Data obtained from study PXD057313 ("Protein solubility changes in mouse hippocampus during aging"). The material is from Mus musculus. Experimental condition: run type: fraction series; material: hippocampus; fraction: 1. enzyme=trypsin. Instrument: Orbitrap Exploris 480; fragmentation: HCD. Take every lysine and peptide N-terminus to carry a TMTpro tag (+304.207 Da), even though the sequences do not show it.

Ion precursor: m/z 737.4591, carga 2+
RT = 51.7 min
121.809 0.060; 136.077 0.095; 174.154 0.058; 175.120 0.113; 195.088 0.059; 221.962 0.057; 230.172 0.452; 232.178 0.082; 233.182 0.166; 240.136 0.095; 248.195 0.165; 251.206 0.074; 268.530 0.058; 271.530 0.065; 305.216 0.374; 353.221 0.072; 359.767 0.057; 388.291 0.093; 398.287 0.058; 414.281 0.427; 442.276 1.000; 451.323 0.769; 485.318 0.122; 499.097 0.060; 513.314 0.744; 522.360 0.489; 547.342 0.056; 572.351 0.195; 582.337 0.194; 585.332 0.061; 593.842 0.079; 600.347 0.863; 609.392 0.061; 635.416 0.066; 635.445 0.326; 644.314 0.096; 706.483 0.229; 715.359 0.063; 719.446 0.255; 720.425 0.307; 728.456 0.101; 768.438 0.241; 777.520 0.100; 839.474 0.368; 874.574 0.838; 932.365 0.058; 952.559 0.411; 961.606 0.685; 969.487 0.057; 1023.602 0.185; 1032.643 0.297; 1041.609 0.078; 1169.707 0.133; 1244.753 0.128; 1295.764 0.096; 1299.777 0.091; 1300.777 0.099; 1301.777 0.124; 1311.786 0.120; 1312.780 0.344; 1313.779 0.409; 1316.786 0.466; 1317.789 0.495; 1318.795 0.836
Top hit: HASPAALAK
Match confidence: 99%
Mods: only the fixed ones; Monoisotopic mass: 1472.8960 Da; Precursor error: +5.2 ppm; Intensity explained: 59%; Cleavages seen: 8 of 8; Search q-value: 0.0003; From protein: Copine-4 (Cpne4, Q8BLR2); Neutral mass: 1472.904 Da; Order not shown by the fragments: none
Ions assigned: 442.276: b1; 600.347: b3; 874.574: y6; 451.323: y1; 513.314: b2; 961.606: y7; 522.360: y2; 414.281: a1; 952.559: b7; 305.216: cleaved tag; 839.474: b6; 635.445: y3; 1032.643: y8; 768.438: b5; 706.483: y4; 572.351: a3; 582.337: b3-H2O; 1023.602: b8; 485.318: a2; 728.456: parent-H2O²⁺; 777.520: y5; 240.136: int(PAA); 353.221: int(PAAL)